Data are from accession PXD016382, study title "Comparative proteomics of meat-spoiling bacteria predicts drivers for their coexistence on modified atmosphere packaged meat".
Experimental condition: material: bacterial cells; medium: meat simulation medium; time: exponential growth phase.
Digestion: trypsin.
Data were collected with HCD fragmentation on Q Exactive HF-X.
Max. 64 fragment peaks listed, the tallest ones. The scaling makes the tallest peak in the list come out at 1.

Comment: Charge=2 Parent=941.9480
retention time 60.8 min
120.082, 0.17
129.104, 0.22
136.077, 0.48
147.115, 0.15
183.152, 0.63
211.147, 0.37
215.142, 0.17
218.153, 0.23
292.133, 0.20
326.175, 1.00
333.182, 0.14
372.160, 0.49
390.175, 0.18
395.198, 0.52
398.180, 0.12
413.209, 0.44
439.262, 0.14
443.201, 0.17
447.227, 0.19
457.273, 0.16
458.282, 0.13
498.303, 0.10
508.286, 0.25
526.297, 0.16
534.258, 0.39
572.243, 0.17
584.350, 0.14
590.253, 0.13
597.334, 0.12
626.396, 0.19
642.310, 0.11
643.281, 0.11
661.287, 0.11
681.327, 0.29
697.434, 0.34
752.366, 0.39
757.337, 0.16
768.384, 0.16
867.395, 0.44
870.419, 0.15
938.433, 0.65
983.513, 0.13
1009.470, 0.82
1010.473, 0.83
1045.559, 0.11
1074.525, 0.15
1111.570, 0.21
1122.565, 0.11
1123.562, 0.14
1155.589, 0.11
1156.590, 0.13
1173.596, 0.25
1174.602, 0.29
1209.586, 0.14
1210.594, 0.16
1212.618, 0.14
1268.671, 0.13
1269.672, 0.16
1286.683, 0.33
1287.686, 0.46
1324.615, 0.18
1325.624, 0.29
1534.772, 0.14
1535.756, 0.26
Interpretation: AGYYDTTGALLDMIQNH [strong, 90%]
Modifications: none
Mass error: +13.1 ppm
Bonds covered: 8 of 16
Order not fixed by the main ion series: A1-Y3, Y4-T6, G8-A9, M13-I14, Q15-H17
Peaks accounted for: 136.077 -> imm. Y, 292.133 -> b(3), 398.180 -> y(3), 642.310 -> y(5), 757.337 -> y(6), 870.419 -> y(7), 983.513 -> y(8), 1111.570 -> y(10), 1212.618 -> y(11)